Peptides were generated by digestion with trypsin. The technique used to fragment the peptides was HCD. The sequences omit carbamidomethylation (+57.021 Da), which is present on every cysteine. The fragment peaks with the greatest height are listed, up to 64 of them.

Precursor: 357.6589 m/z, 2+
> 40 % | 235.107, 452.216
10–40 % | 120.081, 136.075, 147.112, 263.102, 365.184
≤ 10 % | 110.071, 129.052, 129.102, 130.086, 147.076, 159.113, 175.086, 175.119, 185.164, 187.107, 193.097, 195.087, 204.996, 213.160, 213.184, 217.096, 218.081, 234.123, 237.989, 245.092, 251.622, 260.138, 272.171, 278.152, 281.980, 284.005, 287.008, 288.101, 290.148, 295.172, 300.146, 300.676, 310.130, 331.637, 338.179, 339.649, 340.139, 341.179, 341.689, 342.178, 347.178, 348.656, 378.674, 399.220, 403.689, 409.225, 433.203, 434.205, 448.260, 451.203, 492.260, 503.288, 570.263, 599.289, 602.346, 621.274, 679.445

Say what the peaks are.
120.081 (immonium F), 129.102 (y1-H2O), 130.086 (y1-NH3), 147.112 (y1), 235.107 (a2), 245.092 (b2-H2O), 263.102 (b2), 278.152 (y2), 300.146 (y5²⁺), 347.178 (y3-H2O), 348.656 (precursor-H2O²⁺), 365.184 (y3), 434.205 (y4-H2O), 452.216 (y4), 599.289 (y5)

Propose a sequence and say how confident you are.
DFSSMK (confidence 0.98)

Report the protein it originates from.
Large ribosomal subunit protein uL3 (RPL3, P39023), residues 149 to 154.

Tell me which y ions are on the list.
y1, y2, y3, y4 and y5.

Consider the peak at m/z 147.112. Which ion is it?
The annotation at m/z 147.112 is y1, which stands for the last residue (K), charge 1+.

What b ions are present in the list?
b2.